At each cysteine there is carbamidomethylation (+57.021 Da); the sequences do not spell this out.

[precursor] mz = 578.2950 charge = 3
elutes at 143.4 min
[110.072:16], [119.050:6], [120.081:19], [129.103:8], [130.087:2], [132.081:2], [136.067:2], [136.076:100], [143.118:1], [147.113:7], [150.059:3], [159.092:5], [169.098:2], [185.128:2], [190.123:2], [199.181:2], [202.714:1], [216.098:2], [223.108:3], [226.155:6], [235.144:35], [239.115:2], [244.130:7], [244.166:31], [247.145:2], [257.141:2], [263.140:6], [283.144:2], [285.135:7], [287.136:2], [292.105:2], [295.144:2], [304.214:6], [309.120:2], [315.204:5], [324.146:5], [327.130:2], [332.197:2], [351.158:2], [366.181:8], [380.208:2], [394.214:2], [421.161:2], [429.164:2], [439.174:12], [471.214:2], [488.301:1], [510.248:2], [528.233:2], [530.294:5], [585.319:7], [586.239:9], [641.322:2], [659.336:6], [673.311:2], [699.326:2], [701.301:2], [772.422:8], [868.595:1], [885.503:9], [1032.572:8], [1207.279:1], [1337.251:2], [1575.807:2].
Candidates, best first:
#1 YVDWHFLLESQAPK [99%]
Modified residues: none | Monoisotopic mass: 1731.8621 Da | Intensity explained: 81% | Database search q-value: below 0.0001 | Protein match: Amine oxidase [copper-containing] 3 (AOC3, Q16853) | Observed mass: 1731.863 Da | Specificity: one end was not made by the enzyme | Order taken from the database: Y1-V2, D3-W4, S10-Q11
Fragment matches: 147.113 y1 +K, 244.166 y2 +P, 315.204 y3 +A, 530.294 y5 +SQ, 659.336 y6 +E, 772.422 y7 +L, 885.503 y8 +L, 1032.572 y9 +F, 585.319 y10^2 +H, 263.140 b2 +YV, 701.301 b5 +DWH, 351.158 b5^2, 129.103 y1-H2O, 130.087 y1-NH3, 226.155 y2-H2O, 641.322 y6-H2O, 235.144 a2, 673.311 a5, 169.098 int AP, 216.098 int SQ, 257.141 int HF-CO, 285.135 int HF, 287.136 int SQA, 324.146 int WH, 439.174 int DWH, 471.214 int WHF, 586.239 int DWHF, 110.072 imm H, 120.081 imm F, 136.076 imm Y, 159.092 imm W

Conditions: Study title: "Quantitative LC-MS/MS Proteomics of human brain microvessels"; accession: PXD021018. organism=Homo sapiens. Sample conditions: material: brain microvessels; extract: tryptic peptides (FASP). The digesting enzyme was trypsin. Spectra were recorded on Q Exactive HF using HCD fragmentation.